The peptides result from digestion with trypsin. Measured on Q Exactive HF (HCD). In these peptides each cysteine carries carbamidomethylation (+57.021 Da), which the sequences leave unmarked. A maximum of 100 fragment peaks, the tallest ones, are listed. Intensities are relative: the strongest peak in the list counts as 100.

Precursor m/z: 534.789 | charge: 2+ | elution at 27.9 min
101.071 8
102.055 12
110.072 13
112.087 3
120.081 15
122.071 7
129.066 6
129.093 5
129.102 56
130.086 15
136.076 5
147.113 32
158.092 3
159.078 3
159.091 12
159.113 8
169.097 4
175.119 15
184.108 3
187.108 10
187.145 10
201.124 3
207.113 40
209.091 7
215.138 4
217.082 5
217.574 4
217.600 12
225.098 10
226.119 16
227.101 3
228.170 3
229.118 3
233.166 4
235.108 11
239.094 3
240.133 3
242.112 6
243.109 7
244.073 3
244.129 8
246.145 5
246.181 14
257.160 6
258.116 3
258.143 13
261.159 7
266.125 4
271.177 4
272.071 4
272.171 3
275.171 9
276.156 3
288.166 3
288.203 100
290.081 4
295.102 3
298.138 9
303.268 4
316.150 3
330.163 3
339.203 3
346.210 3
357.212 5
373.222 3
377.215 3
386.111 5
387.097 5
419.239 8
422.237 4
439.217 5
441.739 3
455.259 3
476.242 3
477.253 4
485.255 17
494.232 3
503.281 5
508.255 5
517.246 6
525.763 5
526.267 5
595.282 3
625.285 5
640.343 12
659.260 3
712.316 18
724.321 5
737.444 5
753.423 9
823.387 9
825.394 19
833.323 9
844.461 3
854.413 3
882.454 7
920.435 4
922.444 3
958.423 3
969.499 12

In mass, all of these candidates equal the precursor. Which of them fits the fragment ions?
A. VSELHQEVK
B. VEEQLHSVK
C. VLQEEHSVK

(A)
The b and y ion matches total 13 for A, 6 for B and 5 for C.

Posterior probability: 99%
Fragment ions: 101.07 [imm. Q], 102.06 [imm. E], 110.07 [imm. H], 129.10 [y(1)-H2O], 130.09 [y(1)-NH3], 147.11 [y(1)], 159.11 [a(2)], 169.10 [b(2)-H2O], 187.11 [b(2)], 228.17 [y(2)-H2O], 246.18 [y(2)], 298.14 [b(3)-H2O], 316.15 [b(3)], 330.16 [int SEL], 357.21 [y(3)-H2O], 377.22 [y(6)²⁺], 441.74 [y(7)²⁺], 476.24 [y(8)-H2O²⁺], 485.26 [y(8)²⁺], 494.23 [int HQEV], 503.28 [y(4)], 508.26 [int ELHQ], 526.27 [precursor-NH3²⁺], 640.34 [y(5)], 753.42 [y(6)], 823.39 [b(7)], 882.45 [y(7)], 969.50 [y(8)]
Probable second peptide in the scan: DKLSGEYEK/2 at m/z 534.76, with 244.13 [b(2)], 276.16 [y(2)], 439.22 [y(3)], 625.29 [y(5)], 712.32 [y(6)], 825.39 [y(7)]